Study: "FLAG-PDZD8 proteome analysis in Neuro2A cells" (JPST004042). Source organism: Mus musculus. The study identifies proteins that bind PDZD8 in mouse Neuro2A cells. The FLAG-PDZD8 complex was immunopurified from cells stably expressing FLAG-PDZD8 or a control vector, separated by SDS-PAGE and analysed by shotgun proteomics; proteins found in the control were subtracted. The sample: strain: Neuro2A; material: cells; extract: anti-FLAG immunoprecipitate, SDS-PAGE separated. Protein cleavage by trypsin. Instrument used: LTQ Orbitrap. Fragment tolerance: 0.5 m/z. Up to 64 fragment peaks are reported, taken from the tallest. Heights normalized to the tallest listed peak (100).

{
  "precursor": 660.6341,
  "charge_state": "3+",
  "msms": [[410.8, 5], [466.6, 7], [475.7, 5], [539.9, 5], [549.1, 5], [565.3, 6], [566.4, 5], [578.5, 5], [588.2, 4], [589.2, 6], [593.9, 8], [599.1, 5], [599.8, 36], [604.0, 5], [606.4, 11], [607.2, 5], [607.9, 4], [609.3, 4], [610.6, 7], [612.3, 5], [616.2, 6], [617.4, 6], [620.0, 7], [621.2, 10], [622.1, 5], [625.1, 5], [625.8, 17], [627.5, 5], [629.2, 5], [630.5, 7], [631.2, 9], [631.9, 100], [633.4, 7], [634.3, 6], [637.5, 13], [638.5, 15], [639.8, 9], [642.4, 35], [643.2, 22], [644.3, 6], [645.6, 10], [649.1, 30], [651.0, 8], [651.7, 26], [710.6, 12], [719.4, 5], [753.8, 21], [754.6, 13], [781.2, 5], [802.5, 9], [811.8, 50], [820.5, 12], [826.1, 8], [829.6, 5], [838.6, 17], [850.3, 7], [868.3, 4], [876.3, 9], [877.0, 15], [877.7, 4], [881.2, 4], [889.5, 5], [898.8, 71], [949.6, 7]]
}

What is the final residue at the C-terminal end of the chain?
Lysine (K)

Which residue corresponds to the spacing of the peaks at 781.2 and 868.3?
Measured gap 87.1 versus residue mass 87.0: a match to serine (S).

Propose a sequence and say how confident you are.
SPC(pam)DSGYSYETIEKTTK - probable, 90%

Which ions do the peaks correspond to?
898.8 = y15++, 811.8 = y14++, 753.8 = y13++, 710.6 = y12++, 820.5 = y7, 606.4 = y5, 802.5 = y7-H2O or y14-H2O++, 631.2 = b11++, 949.6 = y8, 719.4 = y6, 781.2 = b7, 607.2 = y5 isotope, 868.3 = b8

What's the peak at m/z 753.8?
m/z 753.8 represents y13++, namely the last 13 residues (SGYSYETIEKTTK), charge 2+.

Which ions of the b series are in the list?
b7, b8 and b11.

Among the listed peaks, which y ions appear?
y5, y6, y7, y8, y12, y13, y14 and y15.